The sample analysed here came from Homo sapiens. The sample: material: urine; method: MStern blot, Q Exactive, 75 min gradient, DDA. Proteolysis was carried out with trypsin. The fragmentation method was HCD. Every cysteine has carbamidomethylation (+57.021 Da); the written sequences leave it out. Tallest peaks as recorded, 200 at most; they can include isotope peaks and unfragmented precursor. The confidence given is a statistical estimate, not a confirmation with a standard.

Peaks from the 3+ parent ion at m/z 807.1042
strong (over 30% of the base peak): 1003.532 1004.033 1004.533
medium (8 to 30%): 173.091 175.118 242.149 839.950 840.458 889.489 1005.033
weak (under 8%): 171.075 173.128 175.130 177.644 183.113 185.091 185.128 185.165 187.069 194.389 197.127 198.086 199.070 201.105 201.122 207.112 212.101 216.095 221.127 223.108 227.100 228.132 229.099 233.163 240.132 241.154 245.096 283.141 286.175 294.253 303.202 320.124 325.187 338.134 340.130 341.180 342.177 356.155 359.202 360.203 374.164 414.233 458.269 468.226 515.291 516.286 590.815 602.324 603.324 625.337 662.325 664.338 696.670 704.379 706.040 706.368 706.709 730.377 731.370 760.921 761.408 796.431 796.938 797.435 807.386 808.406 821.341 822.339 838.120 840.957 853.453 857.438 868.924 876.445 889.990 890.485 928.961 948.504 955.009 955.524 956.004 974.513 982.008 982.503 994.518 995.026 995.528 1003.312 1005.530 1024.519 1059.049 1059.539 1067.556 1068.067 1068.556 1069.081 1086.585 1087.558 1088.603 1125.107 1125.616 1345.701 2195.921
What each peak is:
  175.118 y1
  1024.519 y10
  590.815 y11^2
  704.379 y13^2
  760.921 y14^2
  796.431 y15^2
  839.950 y16^2
  889.489 y17^2
  955.009 y18^2
  1003.532 y19^2
  1067.556 y20^2
  173.091 b2
  286.175 b3
  414.233 b4
  994.518 y19-H2O^2
  1059.049 y20-NH3^2
  173.128 internal-TV-CO
  183.113 internal-TV-H2O
  185.128 internal-AL
  198.086 internal-GGT-H2O
  201.105 internal-PM-CO
  201.122 internal-TV
  216.095 internal-GGT
  228.132 internal-LN
  229.099 internal-PM
  242.149 internal-LQ
  840.458 y16^2 isotope
  840.957 y16^2 2nd isotope
  889.990 y17^2 isotope
  890.485 y17^2 2nd isotope
  995.026 y19-H2O^2 isotope
  995.528 y19-H2O^2 2nd isotope
  1004.033 y19^2 isotope
  1004.533 y19^2 2nd isotope
  1005.033 y19^2 3rd isotope
Top hit: TALQPMVSALNIRVGGTGMFTVR
P(correct): 99%
Formula: C105H179N31O30S2 | Monoisotopic mass: 2418.2876 Da | Error: +1.3 ppm | Backbone bonds with an ion: 12 of 22 | Protein's organism: Homo sapiens | Precursor neutral mass: 2418.291 Da | Order not shown by the fragments: T1-A2, N11-I12, V14-V22